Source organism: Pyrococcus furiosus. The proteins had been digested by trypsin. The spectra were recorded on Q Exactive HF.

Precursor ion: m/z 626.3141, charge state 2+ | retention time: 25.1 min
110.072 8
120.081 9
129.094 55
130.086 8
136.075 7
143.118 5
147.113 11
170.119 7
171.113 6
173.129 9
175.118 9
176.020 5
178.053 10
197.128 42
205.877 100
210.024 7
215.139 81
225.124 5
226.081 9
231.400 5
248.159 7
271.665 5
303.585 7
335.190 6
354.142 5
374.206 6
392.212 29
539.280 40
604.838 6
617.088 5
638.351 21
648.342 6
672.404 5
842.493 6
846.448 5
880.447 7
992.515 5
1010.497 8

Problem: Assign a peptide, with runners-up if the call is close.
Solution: EIENQVFGSTK (prob. 0.99)

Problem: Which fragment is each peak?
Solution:
mz,ion
147.113,y1
248.159,y2
335.190,y3
392.212,y4
539.280,y5
638.351,y6
880.447,y8
130.086,y1-NH3
225.124,b2-H2O
215.139,a2
120.081,immonium F